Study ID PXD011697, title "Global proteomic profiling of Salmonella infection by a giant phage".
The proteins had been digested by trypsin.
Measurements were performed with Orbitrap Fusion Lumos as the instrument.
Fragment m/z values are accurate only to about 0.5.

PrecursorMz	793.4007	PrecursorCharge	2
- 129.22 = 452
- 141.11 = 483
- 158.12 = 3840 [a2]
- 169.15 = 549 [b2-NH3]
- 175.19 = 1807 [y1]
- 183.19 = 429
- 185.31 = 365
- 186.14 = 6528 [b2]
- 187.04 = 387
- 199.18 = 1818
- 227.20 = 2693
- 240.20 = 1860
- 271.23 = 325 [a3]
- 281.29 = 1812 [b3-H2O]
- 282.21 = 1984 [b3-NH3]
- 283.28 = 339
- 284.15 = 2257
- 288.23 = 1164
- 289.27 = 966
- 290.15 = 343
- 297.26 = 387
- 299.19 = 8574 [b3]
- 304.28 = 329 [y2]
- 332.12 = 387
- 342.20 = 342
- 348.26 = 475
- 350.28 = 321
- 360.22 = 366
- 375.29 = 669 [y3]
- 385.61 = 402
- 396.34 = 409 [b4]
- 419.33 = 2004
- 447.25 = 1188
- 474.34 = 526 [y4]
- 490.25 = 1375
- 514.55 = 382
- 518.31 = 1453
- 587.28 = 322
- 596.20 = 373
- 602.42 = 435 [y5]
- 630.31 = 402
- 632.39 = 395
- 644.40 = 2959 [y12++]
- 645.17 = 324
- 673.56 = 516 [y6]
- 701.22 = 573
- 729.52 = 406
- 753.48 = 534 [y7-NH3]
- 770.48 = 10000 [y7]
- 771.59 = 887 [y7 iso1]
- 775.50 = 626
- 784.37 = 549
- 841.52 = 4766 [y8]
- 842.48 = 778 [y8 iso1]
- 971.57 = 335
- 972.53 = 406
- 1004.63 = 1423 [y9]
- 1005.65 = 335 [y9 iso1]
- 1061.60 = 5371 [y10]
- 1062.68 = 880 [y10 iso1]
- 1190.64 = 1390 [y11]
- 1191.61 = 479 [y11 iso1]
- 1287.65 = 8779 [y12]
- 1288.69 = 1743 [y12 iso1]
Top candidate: NALPEGYAPAQVAER (confidence 99%)
PTMs: none; Chemical formula: C69H108N20O23; Monoisotopic mass: 1584.7896 Da; Precursor mass error: -1.7 ppm; Matched intensity: 72%; Bonds covered: 13 of 14; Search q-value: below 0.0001; Neutral mass: 1584.787 Da; Order taken from the database: N1-A2